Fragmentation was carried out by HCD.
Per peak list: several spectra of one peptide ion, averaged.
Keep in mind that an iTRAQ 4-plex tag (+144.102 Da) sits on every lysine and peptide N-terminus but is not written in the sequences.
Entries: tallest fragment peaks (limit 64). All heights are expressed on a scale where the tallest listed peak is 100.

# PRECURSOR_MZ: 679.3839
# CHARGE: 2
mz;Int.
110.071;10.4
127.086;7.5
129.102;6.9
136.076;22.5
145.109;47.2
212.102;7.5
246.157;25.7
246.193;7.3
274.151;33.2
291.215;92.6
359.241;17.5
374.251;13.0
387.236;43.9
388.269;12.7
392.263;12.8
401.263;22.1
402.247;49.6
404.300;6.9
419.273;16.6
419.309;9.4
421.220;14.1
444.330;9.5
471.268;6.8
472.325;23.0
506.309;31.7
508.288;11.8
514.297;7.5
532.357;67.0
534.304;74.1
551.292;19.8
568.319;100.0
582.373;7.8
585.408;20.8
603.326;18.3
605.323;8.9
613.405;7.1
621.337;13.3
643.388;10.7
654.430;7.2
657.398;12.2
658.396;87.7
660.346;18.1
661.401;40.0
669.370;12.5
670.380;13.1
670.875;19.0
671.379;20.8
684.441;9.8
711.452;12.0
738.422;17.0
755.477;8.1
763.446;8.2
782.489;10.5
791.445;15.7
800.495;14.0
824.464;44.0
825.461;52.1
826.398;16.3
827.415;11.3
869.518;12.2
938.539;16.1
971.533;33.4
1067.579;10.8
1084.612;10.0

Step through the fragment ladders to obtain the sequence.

A precursor at m/z 679.3839 with charge 2+ means a neutral mass of 1356.753 Da.

With water plus a proton (19.018) as the starting point, the y ladder from the C-terminus reads:
y1 291.215: +272.197 = K(+144.10)
y2 419.273: +128.058 = Q
y3 532.357: +113.084 = L/I
y4 661.401: +129.044 = E
y5 824.464: +163.063 = Y
y6 971.533: +147.069 = F
y7 1084.612: +113.079 = L/I
How far from the last y ion to MH+? 273.15 = E with the terminal +144.10

b series, N-terminal end first, starting from the mass of a proton (1.007):
b1 274.151: +273.144 = E with the terminal +144.10
b2 387.236: +113.085 = L/I
b3 534.304: +147.068 = F

EIFYELQK, calculated mass 1356.753 Da, is the peptide that was matched. The steps do not tell L from I, so the letters chosen there are not shown by the ladders.

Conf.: 99%
Peak labels: imm. Y 136.076; intact tag 145.109; a1 246.157; b1 274.151; y1 291.215; a2 359.241; b2 387.236; y2-18 401.263; y2-17 402.247; y2 419.273; a3 506.309; y3 532.357; b3 534.304; y4-18 643.388; y4 661.401; precursor-18(2+) 670.380; precursor-17(2+) 670.875; precursor-17(2+) iso1 671.379; y5 824.464; y6 971.533; y7 1084.612